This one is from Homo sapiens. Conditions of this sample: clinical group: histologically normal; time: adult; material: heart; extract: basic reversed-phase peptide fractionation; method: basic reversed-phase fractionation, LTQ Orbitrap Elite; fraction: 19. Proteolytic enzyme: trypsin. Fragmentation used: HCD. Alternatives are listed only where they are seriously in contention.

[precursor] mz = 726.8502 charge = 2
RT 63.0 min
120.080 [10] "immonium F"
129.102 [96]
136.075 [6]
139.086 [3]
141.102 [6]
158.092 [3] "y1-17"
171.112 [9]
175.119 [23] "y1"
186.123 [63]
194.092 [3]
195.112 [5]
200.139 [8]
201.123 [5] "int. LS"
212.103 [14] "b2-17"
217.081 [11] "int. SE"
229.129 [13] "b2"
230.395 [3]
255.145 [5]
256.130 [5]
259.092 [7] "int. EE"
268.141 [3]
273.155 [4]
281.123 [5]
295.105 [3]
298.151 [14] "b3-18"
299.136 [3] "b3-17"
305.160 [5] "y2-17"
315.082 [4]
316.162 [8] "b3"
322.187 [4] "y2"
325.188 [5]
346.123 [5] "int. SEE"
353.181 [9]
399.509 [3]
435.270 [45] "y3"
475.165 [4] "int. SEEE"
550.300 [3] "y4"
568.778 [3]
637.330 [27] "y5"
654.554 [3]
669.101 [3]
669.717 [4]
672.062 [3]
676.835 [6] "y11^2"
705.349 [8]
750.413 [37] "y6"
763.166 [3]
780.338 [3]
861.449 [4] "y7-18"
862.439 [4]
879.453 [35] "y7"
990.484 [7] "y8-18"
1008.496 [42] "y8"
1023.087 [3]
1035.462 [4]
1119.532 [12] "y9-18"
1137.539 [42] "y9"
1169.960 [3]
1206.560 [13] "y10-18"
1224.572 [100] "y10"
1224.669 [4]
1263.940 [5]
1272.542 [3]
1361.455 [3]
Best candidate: [+43.0058]-GKSEEELSDLFR
Chance of being right: 99%
Alternative assignments: -
Molecular formula: C61H97N17O24
Calculated monoisotopic mass: 1451.6892 Da
Precursor error: -2.3 ppm
Matched intensity: 62%
Cleavages seen: 11 of 11